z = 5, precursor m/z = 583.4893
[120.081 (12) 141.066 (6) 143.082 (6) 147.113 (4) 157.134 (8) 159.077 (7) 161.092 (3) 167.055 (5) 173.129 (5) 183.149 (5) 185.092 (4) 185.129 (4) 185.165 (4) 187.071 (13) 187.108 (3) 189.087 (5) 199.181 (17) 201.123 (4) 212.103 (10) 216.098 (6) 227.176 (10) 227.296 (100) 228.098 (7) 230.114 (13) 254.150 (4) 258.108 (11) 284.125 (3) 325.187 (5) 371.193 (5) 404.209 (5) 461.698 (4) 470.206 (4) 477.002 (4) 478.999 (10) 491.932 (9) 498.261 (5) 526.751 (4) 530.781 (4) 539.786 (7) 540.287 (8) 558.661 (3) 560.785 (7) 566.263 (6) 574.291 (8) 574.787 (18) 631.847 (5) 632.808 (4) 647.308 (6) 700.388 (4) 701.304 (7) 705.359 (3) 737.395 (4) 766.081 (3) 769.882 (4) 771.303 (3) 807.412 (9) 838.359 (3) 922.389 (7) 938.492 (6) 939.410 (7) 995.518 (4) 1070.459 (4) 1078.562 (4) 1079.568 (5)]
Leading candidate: ADALTNAVAHVDDM(ox)PNALSALSDLHAHK (prob. 90%)
PTMs: oxidation on M14 | Monoisotopic mass: 2912.4087 Da | Precursor error: +0.5 ppm | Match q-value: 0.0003 | Source protein: Hemoglobin subunit alpha (HBA1, P69905) | Position in protein: 64-91 | Neutral mass: 2912.410 Da | Termini: one end was not made by the enzyme | Stretches of unproven order: A1-D2, T5-D13, P15-N16, A17-L18, S19-L21, S22-H27
Fragment ions: 147.11 -> y1, 159.08 -> a2, 187.07 -> b2, 230.11 -> a3, 258.11 -> b3, 371.19 -> b4, 404.21 -> y7^2, 491.93 -> y14^3, 530.78 -> y10-H2O^2, 539.79 -> y10^2, 540.29 -> y10^2+i, 631.85 -> y12^2, 647.31 -> b13^2, 737.40 -> y14^2, 807.41 -> y7, 1078.56 -> y10, 1079.57 -> y10+i

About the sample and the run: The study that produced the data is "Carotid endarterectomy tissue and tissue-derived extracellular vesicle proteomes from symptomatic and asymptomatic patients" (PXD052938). The sample under study is from Homo sapiens. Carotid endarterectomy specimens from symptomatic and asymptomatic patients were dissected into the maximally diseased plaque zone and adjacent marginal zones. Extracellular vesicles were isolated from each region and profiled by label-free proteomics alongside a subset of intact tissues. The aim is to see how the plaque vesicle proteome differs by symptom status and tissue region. Protease for the digest: trypsin. MS instrument: Orbitrap Exploris 480 | fragmentation: HCD.